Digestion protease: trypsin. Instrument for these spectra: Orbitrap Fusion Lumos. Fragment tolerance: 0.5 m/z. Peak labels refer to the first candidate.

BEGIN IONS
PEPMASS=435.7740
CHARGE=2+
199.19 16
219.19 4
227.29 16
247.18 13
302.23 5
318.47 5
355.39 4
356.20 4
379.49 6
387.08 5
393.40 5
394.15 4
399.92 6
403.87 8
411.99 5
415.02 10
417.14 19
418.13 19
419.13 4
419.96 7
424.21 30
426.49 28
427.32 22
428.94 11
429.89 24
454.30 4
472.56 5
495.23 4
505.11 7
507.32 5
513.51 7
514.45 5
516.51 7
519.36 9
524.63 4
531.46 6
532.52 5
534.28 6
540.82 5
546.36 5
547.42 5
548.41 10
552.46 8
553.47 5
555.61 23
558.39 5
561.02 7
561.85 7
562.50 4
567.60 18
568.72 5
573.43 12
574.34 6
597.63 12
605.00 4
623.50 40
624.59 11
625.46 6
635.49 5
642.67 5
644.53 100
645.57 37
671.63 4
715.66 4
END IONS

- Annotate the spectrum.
  m/z 417.14: y3
m/z 516.51: y4
m/z 573.43: y5
m/z 644.53: y6
m/z 227.29: b2
m/z 355.39: b4
m/z 454.30: b5
m/z 567.60: b6
m/z 199.19: a2
m/z 568.72: b6 isotope
m/z 574.34: y5 isotope
m/z 645.57: y6 isotope

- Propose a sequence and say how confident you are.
  * IIAGVLER	0.98